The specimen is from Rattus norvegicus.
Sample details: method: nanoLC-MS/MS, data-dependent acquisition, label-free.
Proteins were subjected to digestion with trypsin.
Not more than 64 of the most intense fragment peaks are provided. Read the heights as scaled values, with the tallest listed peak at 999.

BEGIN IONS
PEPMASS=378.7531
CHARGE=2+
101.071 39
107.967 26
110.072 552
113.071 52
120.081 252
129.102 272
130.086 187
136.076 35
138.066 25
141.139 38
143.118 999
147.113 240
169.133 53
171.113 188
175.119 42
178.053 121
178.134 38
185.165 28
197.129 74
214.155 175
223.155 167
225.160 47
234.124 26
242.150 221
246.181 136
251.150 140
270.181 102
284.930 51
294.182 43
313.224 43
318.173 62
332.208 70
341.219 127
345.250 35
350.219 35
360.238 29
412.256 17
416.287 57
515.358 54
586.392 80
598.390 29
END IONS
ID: (cam)-LAVAVVK (good, 90%)
Modified residues: carbamidomethylation on the N-terminus
Chemical formula: C35H65N9O9
Calculated monoisotopic mass: 755.4905 Da
Matched intensity: 59%
Bonds covered: 6 of 6
Order taken from the database: none
Explained peaks: 147.113 y(1)+ | 246.181 y(2)+ | 345.250 y(3)+ | 416.287 y(4)+ | 515.358 y(5)+ | 586.392 y(6)+ | 171.113 b(1)+ | 242.150 b(2)+ | 341.219 b(3)+ | 412.256 b(4)+ | 129.102 y(1)-H2O+ | 130.086 y(1)-NH3+ | 143.118 a(1)+ | 214.155 a(2)+ | 313.224 a(3)+ | 270.181 internal VAV